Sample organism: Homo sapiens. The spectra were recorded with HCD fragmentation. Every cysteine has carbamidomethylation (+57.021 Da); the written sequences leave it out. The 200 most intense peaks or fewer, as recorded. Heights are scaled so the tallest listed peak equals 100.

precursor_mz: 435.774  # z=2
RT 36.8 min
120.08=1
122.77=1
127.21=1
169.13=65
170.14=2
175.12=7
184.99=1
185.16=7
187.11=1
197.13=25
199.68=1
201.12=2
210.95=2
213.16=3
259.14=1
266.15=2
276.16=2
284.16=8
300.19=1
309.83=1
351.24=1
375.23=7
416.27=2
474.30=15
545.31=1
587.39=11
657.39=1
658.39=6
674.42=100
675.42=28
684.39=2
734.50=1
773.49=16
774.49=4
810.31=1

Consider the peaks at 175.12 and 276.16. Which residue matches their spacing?
The interval measures 101.04 and matches threonine (T), residue mass 101.05.

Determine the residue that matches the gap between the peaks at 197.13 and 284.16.
Delta = 87.03; match: serine (S) (residue mass 87.03).

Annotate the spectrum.
169.13 -> a2, 170.14 -> a2 iso1, 175.12 -> y1, 185.16 -> internal-LV-CO, 187.11 -> internal-VS, 197.13 -> b2, 201.12 -> internal-SL, 213.16 -> internal-LV, 259.14 -> y2-NH3, 266.15 -> b3-H2O, 276.16 -> y2, 284.16 -> b3, 300.19 -> internal-VSL, 375.23 -> y3, 474.30 -> y4, 587.39 -> y5, 657.39 -> y6-NH3, 674.42 -> y6, 675.42 -> y6 iso1, 773.49 -> y7, 774.49 -> y7 iso1

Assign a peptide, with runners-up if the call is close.
PVSLVVTR
Reliability: confident, 99%
Close rivals: -

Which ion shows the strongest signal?
The peak at m/z 674.42 belongs to y6, i.e. the last 6 residues (SLVVTR), charge 1+.

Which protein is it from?
A disintegrin and metalloproteinase with thrombospondin motifs 4 (ADAMTS4, O75173), residues 261 to 268.